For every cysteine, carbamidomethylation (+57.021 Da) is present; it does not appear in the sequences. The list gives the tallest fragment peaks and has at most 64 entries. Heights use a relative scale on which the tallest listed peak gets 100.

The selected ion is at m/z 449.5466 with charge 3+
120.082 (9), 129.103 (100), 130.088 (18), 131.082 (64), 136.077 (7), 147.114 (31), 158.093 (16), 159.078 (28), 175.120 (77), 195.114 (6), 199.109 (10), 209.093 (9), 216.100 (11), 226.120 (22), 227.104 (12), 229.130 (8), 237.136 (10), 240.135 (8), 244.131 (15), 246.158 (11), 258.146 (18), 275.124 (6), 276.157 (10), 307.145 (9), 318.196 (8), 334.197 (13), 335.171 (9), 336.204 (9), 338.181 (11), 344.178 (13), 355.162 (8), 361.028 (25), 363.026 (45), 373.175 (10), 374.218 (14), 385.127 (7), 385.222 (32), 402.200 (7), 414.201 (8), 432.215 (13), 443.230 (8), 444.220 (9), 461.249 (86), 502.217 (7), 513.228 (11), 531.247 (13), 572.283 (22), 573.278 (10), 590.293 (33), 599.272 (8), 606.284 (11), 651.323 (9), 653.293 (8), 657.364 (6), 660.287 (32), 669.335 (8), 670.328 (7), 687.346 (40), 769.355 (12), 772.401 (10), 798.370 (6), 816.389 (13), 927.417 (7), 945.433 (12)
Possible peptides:
1. SADKEEPESQAR (high, 99%)
Modified residues: none
Calculated mass: 1345.6110 Da
Mass error: +5.2 ppm
Bond coverage: 9 of 11
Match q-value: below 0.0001
Source protein: Probable disease resistance protein At5g45510 (At5g45510, Q8VZC7)
Position in protein: 301-312
Protein's organism: Arabidopsis thaliana
Residues the ladder does not order: S1-A2, D3-K4
Peaks accounted for: 461.249 y4; 175.120 y1; 131.082 a2; 687.346 y6; 590.293 y5; 660.287 b6; 159.078 b2; 572.283 y5-H2O; 258.146 internal KE; 158.093 y1-NH3; 244.131 internal DK; 374.218 y3; 816.389 y7; 344.178 y6(2+); 531.247 b5; 227.104 internal EP; 945.433 y8; 246.158 y2; 216.100 internal SQ; 513.228 b5-H2O; 199.109 internal EP-CO; 373.175 internal DKE; 209.093 internal EP-H2O; 444.220 y4-NH3; 335.171 y6-H2O(2+); 355.162 internal DKE-H2O; 669.335 y6-H2O; 229.130 y2-NH3; 240.135 internal KE-H2O; 502.217 internal DKEE; 402.200 b4; 927.417 y8-H2O

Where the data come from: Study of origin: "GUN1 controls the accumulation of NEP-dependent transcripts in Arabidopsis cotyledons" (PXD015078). The sample was prepared from Arabidopsis thaliana. The protease used was trypsin. What were the spectra measured on? Q Exactive.